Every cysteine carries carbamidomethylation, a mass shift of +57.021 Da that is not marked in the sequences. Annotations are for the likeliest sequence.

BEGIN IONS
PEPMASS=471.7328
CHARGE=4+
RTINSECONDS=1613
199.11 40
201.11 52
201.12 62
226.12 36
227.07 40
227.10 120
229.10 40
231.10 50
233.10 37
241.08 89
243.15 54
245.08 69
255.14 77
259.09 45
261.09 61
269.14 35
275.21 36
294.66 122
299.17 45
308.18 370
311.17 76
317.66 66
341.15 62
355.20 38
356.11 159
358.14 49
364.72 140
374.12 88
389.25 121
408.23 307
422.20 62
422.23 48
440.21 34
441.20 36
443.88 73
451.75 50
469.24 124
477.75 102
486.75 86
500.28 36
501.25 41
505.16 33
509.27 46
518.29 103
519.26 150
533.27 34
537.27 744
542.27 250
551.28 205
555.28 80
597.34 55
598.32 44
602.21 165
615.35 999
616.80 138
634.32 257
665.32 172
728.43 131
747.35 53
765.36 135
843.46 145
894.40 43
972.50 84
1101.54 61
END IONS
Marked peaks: y(2) = 275.21, y(3) = 389.25, y(4) = 518.29, y(5) = 615.35, y(5) 2+ = 308.18, y(6) = 728.43, y(6) 2+ = 364.72, y(7) = 843.46, y(7) 2+ = 422.23, y(8) = 972.50, y(8) 2+ = 486.75, y(9) = 1101.54, y(9) 2+ = 551.28, y(10) 2+ = 616.80, y(11) 2+ = 665.32, y(11) 3+ = 443.88, b(5) = 555.28, y(4)-H2O = 500.28, y(5)-H2O = 597.34, y(5)-NH3 = 598.32, y(5)-H2O 2+ = 299.17, y(8)-H2O 2+ = 477.75, y(9)-H2O 2+ = 542.27, b(3)-H2O = 311.17, b(4)-H2O = 408.23, b(5)-H2O = 537.27, b(5)-H2O 2+ = 269.14, b(6)-H2O = 634.32, b(6)-H2O 2+ = 317.66, b(7)-H2O = 765.36, b(8)-H2O = 894.40, int. PE-CO = 199.11, int. PM-CO = 201.11, int. ED-H2O = 227.07, int. PE = 227.10, int. PM = 229.10, int. EE-CO = 231.10, int. ME-CO = 233.10, int. EE-H2O = 241.08, int. NK = 243.15, int. ED = 245.08, int. EE = 259.09, int. ME = 261.09, int. PEN = 341.15, int. KPE = 355.20, int. EED-H2O = 356.11, int. EPM = 358.14, int. EED = 374.12, int. PENK = 469.24, int. MEED = 505.16, int. PMEED = 602.21
Likeliest peptide: EAKPEPMEEDLPENKK 99%
Modified residues: none
Theoretical neutral mass: 1882.8982 Da
Precursor error: +2.0 ppm
Share of listed intensity explained: 89%
Bonds covered: 10 of 15
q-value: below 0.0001
Observed mass: 1882.902 Da
Order not shown by the fragments: E1-E5

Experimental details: The origin of the sample is Cricetulus griseus. Conditions of this sample: strain: CHO-K1GS (non-antibody producing); material: cell pellet; medium: CD FortiCHO with 4 mM L-glutamine; treatment: cycloheximide before harvest; dose: 100 µg/ml for 5 min; time: 96 h (exponential phase). Digestion: trypsin. Acquisition: HCD on Orbitrap Eclipse.